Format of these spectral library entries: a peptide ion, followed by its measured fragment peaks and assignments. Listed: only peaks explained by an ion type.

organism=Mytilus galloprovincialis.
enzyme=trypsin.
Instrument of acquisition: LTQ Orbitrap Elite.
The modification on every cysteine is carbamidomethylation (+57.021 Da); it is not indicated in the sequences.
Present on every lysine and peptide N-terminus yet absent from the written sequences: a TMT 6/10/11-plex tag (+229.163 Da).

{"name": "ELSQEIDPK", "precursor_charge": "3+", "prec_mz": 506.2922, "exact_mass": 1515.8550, "mz_array": [101.071, 102.055, 230.170, 359.212, 376.275, 472.296, 473.328, 541.318, 559.329, 588.355, 659.396, 687.387, 788.433, 816.432], "intensity_array": [13, 33, 1000, 48, 99, 44, 219, 25, 83, 31, 22, 82, 19, 89], "annotation": ["Imm-Q", "Imm-E", "cleaved tag", "b1", "y1", "b2", "y2", "b3-H2O", "b3", "y3", "a4", "b4", "a5", "b5"]}
Match confidence: 99%

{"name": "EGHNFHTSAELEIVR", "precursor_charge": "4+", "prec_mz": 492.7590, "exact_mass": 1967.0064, "mz_array": [102.054, 110.071, 120.081, 158.093, 175.119, 201.087, 215.139, 221.103, 230.170, 239.114, 243.134, 257.139, 257.161, 274.188, 285.135, 359.213, 370.245, 387.271, 416.234, 498.303, 516.314, 525.298, 553.294, 561.269, 629.399, 639.340, 667.336, 740.429, 758.438, 786.409, 814.405, 829.478, 916.511, 951.459, 1339.624], "intensity_array": [377, 1000, 84, 111, 581, 50, 245, 52, 347, 46, 196, 55, 286, 401, 41, 130, 57, 701, 173, 225, 954, 105, 202, 68, 396, 59, 650, 91, 98, 438, 909, 122, 70, 62, 82], "annotation": ["Imm-E", "Imm-H", "Imm-F", "y1-NH3", "y1", "int. AE", "int. EL-CO", "int. HT-H2O", "cleaved tag", "int. HT", "int. EL", "int. FH-CO", "y2-NH3", "y2", "int. FH", "b1", "y3-NH3", "y3", "b2", "y4-H2O", "y4", "a3", "b3", "b8-H2O++", "y5", "a4", "b4", "y6-H2O", "y6", "a5", "b5", "y7", "y8", "b6", "b10"]}
Match confidence: 99%

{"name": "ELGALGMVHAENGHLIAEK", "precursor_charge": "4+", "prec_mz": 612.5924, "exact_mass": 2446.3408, "mz_array": [104.053, 110.071, 209.104, 251.152, 338.147, 359.213, 376.276, 472.298, 505.318, 529.317, 569.314, 572.359, 576.355, 600.356, 669.360, 689.440, 713.443, 770.461, 802.522, 873.506, 901.502, 972.571, 1000.571], "intensity_array": [59, 1000, 50, 31, 28, 54, 212, 69, 206, 168, 26, 38, 712, 402, 26, 517, 122, 563, 164, 57, 476, 37, 485], "annotation": ["Imm-M", "Imm-H", "int. HA", "int. HL", "int. HAE", "b1", "y1", "b2", "y2", "b3", "b9++", "a4", "y3", "b4", "b11++", "y4", "b5", "b6", "y5", "a7", "b7", "a8", "b8"]}
Match confidence: 99%

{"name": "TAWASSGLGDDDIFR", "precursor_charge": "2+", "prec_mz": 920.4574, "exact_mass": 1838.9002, "mz_array": [175.119, 230.170, 331.218, 402.255, 435.270, 550.298, 588.334, 659.374, 665.324, 890.450, 1405.628, 1438.646, 1509.697], "intensity_array": [452, 899, 995, 1000, 958, 605, 919, 452, 782, 964, 655, 597, 681], "annotation": ["y1", "cleaved tag", "b1", "b2", "y3", "y4", "b3", "b4", "y5", "b7", "b12", "y13", "y14"]}
Match confidence: 99%

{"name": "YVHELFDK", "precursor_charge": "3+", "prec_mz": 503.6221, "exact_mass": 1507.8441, "mz_array": [102.054, 110.071, 120.081, 230.170, 365.240, 376.275, 393.234, 464.307, 491.302, 492.302, 601.365, 629.362, 638.371, 751.458, 758.398], "intensity_array": [104, 771, 138, 230, 76, 181, 337, 165, 241, 1000, 105, 166, 334, 91, 68], "annotation": ["Imm-E", "Imm-H", "Imm-F", "cleaved tag", "a1", "y1", "b1", "a2", "y2", "b2", "a3", "b3", "y3", "y4", "b4"]}
Match confidence: 99%